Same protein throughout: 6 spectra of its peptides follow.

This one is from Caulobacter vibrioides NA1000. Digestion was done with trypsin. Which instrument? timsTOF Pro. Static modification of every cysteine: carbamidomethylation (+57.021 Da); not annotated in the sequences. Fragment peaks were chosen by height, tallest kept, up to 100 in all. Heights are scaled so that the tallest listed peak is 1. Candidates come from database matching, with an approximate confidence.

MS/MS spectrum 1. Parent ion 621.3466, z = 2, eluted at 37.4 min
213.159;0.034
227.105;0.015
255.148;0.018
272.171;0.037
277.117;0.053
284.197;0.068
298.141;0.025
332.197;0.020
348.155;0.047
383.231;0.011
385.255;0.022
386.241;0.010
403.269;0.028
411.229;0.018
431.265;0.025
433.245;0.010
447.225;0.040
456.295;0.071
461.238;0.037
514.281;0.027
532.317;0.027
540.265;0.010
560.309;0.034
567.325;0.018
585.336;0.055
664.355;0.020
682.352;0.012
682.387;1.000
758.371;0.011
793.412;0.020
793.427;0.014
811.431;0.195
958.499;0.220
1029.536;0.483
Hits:
1. VIAFEPEAIPR (99%)
Peak assignments:
- 213.16: b2
- 255.15: y2-NH3
- 272.17: y2
- 277.12: FE internal
- 284.20: b3
- 298.14: PEA internal
- 332.20: IAF internal
- 348.16: AFE internal
- 385.26: y3
- 403.27: a4
- 431.27: b4
- 456.30: y4
- 461.24: IAFE internal
- 560.31: b5
- 567.33: y5-H2O
- 585.34: y5
- 682.39: y6
- 793.43: y7-H2O
- 811.43: y7
- 958.50: y8
- 1029.54: y9

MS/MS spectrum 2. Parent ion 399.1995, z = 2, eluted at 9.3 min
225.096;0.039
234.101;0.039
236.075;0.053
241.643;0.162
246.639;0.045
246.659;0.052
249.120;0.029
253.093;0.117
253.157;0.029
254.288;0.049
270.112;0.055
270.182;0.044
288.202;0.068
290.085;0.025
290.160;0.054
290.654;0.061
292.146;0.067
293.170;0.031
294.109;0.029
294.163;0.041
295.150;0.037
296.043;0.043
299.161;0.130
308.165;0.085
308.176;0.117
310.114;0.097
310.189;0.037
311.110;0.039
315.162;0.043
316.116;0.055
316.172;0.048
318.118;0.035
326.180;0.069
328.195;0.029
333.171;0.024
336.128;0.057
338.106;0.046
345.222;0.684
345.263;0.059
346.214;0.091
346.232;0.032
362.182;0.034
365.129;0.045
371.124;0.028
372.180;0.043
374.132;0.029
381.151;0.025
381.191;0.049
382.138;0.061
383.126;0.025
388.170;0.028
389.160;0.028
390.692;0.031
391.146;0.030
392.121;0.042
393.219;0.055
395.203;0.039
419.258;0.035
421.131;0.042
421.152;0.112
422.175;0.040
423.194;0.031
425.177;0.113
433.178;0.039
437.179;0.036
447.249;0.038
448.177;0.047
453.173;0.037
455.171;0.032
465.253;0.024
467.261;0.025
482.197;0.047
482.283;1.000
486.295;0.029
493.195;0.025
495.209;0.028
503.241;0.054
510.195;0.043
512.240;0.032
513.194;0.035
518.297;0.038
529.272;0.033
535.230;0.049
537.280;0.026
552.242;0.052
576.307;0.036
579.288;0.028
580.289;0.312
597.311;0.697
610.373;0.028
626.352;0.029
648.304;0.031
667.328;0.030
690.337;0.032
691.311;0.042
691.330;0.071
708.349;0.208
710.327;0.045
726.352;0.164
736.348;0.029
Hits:
1. AEDHGIR (99%)
Peak assignments:
- 225.10: DH-CO internal
- 241.64: y4 2+
- 253.09: DH internal
- 288.20: y2
- 299.16: y5 2+
- 310.11: DHG internal
- 316.12: b3
- 328.20: y3-NH3
- 345.22: y3
- 382.14: EDH internal
- 390.69: precursor-NH3 2+
- 425.18: a4
- 453.17: b4
- 465.25: y4-NH3
- 482.20: a5
- 482.28: y4
- 510.20: b5
- 580.29: y5-NH3
- 597.31: y5
- 708.35: y6-H2O
- 726.35: y6

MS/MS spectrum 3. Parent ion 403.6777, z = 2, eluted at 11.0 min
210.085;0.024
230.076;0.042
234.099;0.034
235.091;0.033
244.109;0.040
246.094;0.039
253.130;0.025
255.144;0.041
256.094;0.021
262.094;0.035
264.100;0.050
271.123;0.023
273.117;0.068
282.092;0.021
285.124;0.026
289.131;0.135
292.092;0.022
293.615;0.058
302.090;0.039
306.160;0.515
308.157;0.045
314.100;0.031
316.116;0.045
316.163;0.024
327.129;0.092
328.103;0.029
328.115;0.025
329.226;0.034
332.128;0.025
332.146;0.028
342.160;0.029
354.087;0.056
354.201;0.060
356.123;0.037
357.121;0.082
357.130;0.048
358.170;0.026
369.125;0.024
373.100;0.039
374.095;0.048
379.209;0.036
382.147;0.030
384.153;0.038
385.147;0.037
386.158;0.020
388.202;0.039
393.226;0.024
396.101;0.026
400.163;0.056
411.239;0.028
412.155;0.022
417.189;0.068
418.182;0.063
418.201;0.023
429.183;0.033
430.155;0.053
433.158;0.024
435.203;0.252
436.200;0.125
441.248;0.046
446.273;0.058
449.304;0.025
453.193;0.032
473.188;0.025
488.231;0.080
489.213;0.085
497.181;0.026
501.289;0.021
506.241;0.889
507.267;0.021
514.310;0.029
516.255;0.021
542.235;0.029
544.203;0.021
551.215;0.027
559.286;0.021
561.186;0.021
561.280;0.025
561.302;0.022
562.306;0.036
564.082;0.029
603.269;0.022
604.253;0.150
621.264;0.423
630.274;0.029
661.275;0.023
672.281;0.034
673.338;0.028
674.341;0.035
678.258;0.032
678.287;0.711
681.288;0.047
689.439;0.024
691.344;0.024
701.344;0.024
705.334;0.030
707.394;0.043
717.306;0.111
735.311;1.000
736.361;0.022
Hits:
1. AGGDAEMR (99%)
Peak assignments:
- 230.08: GGD internal
- 289.13: y2-NH3
- 306.16: y2
- 316.12: DAE internal
- 332.13: AEM internal
- 417.19: y3-H2O
- 435.20: y3
- 488.23: y4-H2O
- 489.21: y4-NH3
- 506.24: y4
- 621.26: y5
- 678.29: y6
- 717.31: y7-H2O
- 735.31: y7

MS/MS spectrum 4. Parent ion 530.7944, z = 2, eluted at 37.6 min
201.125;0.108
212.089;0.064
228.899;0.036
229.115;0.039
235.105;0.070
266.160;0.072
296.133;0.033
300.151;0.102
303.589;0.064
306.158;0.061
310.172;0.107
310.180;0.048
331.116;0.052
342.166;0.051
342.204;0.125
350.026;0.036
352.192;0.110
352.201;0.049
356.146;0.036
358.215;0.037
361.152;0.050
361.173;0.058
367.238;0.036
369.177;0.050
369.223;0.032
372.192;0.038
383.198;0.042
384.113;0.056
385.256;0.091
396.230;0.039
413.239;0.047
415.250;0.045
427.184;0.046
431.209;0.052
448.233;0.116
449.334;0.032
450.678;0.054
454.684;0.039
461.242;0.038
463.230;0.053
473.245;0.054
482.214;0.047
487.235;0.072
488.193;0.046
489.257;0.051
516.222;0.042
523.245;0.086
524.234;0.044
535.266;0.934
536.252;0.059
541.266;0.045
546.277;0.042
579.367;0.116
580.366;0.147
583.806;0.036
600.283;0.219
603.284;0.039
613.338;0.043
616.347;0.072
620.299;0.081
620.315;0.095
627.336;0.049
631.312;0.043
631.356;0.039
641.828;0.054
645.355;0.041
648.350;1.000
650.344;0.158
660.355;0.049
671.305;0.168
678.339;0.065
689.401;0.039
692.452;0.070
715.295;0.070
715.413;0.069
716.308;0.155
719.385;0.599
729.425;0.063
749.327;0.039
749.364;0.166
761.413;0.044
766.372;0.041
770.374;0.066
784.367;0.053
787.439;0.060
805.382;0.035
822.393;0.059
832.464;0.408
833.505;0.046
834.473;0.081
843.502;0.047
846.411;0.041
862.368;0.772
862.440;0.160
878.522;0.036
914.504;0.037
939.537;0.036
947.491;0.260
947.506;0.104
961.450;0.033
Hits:
1. LDLAISAAMR (99%)
Peak assignments:
- 201.13: a2
- 229.12: b2
- 306.16: y2
- 342.20: b3
- 361.15: SAAM internal
- 413.24: b4
- 431.21: y4-NH3
- 448.23: y4
- 535.27: y5
- 631.31: y6-NH3
- 648.35: y6
- 719.39: y7
- 832.46: y8
- 947.49: y9

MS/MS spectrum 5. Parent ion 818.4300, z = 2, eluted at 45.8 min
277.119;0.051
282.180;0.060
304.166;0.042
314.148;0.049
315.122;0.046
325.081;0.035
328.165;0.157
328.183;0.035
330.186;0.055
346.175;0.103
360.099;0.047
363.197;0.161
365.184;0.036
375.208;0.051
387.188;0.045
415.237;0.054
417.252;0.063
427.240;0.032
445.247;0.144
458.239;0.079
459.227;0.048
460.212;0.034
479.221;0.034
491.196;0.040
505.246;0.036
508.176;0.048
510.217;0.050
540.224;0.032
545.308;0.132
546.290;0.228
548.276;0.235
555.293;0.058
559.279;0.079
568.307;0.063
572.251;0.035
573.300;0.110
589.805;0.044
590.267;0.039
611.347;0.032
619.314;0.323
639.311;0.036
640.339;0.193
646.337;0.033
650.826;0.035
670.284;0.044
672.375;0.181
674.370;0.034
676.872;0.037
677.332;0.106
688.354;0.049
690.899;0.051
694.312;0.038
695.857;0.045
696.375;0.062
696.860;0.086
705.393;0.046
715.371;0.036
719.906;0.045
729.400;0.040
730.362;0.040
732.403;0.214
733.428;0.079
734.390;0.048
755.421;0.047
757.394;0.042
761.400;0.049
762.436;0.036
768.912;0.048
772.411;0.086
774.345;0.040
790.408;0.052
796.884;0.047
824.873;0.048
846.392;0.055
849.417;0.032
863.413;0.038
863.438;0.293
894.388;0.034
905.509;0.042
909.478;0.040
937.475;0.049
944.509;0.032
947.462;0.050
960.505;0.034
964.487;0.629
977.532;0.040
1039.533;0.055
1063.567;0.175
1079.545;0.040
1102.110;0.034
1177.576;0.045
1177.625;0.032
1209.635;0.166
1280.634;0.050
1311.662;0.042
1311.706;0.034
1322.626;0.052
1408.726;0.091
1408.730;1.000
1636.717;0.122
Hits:
1. NLPTFVTMLANATSR (99%)
Peak assignments:
- 346.18: y3-NH3
- 363.20: y3
- 445.25: VTML internal
- 545.31: a5
- 546.29: PTFVT internal
- 548.28: y5
- 555.29: b5-H2O
- 573.30: b5
- 619.31: y6
- 672.38: b6
- 677.33: PTFVTM internal
- 695.86: y13-H2O 2+
- 715.37: y7-NH3
- 732.40: y7
- 755.42: b7-H2O
- 761.40: y14 2+
- 863.44: y8
- 947.46: y9-NH3
- 964.49: y9
- 1063.57: y10
- 1311.66: y12
- 1408.73: y13

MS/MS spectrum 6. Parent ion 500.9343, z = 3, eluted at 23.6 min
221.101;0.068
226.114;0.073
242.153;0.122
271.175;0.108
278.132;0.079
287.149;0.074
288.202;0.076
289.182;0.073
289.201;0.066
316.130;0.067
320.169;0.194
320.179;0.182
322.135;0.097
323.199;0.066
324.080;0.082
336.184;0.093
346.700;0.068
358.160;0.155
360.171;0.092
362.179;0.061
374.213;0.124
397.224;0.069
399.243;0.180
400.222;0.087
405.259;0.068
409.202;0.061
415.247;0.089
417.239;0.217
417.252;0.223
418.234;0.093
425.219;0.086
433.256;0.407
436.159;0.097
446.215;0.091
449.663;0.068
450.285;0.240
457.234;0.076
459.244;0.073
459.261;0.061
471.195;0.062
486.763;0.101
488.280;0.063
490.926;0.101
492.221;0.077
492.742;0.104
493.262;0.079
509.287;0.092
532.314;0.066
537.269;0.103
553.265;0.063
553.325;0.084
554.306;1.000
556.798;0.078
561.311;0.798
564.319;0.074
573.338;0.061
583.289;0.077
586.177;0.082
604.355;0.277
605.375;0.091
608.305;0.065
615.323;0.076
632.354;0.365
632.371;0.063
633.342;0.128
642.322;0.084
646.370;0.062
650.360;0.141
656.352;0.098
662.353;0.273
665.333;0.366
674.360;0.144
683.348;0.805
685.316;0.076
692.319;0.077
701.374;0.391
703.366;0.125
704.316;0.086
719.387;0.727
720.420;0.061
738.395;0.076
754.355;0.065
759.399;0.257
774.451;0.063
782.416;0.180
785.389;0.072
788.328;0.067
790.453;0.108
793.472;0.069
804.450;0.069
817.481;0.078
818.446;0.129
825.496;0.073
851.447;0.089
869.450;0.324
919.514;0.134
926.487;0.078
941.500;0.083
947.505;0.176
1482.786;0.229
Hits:
1. RYLQASVEHELR (99%)
Peak assignments:
- 271.18: y2-NH3
- 288.20: y2
- 320.17: b2
- 399.24: y3-H2O
- 400.22: y3-NH3
- 405.26: a3
- 415.25: b3-H2O
- 417.24: y3
- 433.26: b3
- 537.27: y4-NH3
- 554.31: y4
- 561.31: b4
- 604.36: a5
- 615.32: b5-NH3
- 632.35: b5
- 665.33: y5-H2O
- 683.35: y5
- 701.37: b6-H2O
- 719.39: b6
- 782.42: y6
- 790.45: a7
- 818.45: b7
- 851.45: y7-H2O
- 869.45: y7
- 947.51: b8

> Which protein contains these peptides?
Methyltransferase (CCNA_01056, A0A0H3C6D5).

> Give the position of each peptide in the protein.
LDLAISAAMR (6-15), RYLQASVEHELR (65-76), AEDHGIR (134-140), NLPTFVTMLANATSR (195-209), VIAFEPEAIPR (253-263), AGGDAEMR (424-431).

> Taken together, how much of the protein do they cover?
Covered residues: 63/435 (14%).